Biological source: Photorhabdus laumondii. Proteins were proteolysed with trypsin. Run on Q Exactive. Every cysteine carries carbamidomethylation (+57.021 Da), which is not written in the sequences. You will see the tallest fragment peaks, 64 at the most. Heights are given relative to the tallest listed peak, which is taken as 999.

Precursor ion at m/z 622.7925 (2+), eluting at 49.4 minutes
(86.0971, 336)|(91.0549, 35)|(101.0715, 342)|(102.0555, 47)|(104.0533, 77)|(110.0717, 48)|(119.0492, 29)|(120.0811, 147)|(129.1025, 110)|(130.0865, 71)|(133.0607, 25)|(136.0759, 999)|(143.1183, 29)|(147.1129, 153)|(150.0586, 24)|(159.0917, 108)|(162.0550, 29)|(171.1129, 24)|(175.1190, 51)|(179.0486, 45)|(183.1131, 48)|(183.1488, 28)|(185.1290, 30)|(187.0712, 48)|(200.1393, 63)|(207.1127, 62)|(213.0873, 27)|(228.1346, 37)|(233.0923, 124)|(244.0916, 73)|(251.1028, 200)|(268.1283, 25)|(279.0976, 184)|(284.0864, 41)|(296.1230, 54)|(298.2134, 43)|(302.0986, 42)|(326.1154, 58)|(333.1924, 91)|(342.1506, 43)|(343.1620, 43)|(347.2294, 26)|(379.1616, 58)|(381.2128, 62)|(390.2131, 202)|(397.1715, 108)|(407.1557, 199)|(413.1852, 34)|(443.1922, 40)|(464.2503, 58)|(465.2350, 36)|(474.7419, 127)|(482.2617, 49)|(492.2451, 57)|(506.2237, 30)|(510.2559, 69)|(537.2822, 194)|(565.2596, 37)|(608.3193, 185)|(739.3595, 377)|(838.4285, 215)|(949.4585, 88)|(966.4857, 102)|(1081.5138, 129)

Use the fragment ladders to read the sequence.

Since the precursor at m/z 622.7925 has charge 2+, its neutral mass is 1243.570 Da.

y-ion ladder, read starting at the C-terminus, from H2O plus a proton (19.018):
y1 147.1129: +128.0951 = K
y2 333.1924: +186.0795 = W
y3 390.2131: +57.0207 = G
y4 537.2822: +147.0691 = F
y5 608.3193: +71.0371 = A
y6 739.3595: +131.0402 = M
y7 838.4285: +99.0690 = V
y8 966.4857: +128.0572 = Q
y9 1081.5138: +115.0281 = D
Gap between the last y ion and the whole peptide (MH+): 163.06 = Y

b ladder (N-terminus first), start = proton (1.007):
b2 279.0976: +278.0903 = maybe D + Y, or F + M, or M + M(+15.99); order not shown
b3 407.1557: +128.0581 = Q
b4 506.2237: +99.0680 = V

Spectrum assigned to YDQVMAFGWK (calc. 1243.570 Da).

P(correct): 99%
What each peak is:
y1	147.1129
y2	333.1924
y3	390.2131
y4	537.2822
y5	608.3193
y6	739.3595
y7	838.4285
y8	966.4857
y9	1081.5138
b2	279.0976
b3	407.1557
b4	506.2237
y1-H2O	129.1025
y1-NH3	130.0865
y8-NH3	949.4585
a2	251.1028
a3	379.1616
QV-CO internal	200.1393
QV internal	228.1346
DQ internal	244.0916
DQV internal	343.1620
immonium Q	101.0715
immonium M	104.0533
immonium F	120.0811
immonium Y	136.0759
immonium W	159.0917